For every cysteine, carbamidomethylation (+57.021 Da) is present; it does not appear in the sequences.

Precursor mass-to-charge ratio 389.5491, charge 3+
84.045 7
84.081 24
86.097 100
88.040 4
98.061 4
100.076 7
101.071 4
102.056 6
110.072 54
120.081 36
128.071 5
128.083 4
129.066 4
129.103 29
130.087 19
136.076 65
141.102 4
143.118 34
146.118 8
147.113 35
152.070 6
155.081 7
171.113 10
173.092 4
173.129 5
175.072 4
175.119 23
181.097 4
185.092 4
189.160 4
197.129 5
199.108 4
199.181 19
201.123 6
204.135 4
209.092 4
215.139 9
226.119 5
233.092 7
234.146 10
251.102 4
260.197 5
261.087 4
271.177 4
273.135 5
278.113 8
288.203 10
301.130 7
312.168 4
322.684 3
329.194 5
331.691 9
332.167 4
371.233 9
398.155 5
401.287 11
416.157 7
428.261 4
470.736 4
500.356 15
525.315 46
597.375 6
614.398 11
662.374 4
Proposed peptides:
1) LIDYHPVGPR (0.99)
Modifications: none; Formula: C54H83N15O14; Precursor error: +0.9 ppm; Bond coverage: 6 of 9; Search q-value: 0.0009; From protein: Vesicle-fusing ATPase (nsf-1, Q94392); Protein positions: 685-694; Taxon: Caenorhabditis elegans; Neutral mass: 1165.625 Da; Stretches of unproven order: D3-Y4, G8-P9
What each peak is: {"y1+ +R": 175.12, "y3+ +GP": 329.19, "y4+ +V": 428.26, "y5+ +P": 525.32, "y6+ +H": 662.37, "y6++": 331.69, "y8++ +DY": 470.74, "y3-NH3+": 312.17, "a2+": 199.18, "GP internal": 155.08, "PV internal": 197.13, "YH-CO internal": 273.14, "YH internal": 301.13, "DYH internal": 416.16, "immonium L/I": 86.10, "immonium D": 88.04, "immonium H": 110.07, "immonium Y": 136.08}

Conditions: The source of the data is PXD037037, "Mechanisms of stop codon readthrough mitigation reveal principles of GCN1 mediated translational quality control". Organisms in this study: Caenorhabditis elegans and Homo sapiens. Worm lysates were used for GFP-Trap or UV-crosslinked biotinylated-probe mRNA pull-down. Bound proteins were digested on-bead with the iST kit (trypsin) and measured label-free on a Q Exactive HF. Protease used: trypsin. Recorded with HCD fragmentation (instrument: Q Exactive HF).